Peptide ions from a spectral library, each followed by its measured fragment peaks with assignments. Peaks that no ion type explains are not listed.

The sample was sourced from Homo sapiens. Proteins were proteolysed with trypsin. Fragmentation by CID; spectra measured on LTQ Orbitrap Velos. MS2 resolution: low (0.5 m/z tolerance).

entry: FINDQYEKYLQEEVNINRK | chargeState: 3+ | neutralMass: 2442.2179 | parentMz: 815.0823
           mz abundance [%]    assignment
-----------------------------------------
       417.29             6            y3
       501.63             8          y8²⁺
       644.33            27            y5
       703.84             9         y11²⁺
       728.66            51         y17³⁺
       743.63            28            y6
       744.57            13        y6 M+1
       832.29            13         y13²⁺
       872.64            19            y7
       873.62            10        y7 M+1
       913.74            30         y14²⁺
       977.81            13         y15²⁺
       983.62             8        y8-H2O
      1001.62            25            y8
      1002.70             8        y8 M+1
      1035.25            33         y16²⁺
      1092.34           100         y17²⁺
      1129.74             6            y9
      1314.74             6           b10
ID confidence: 99%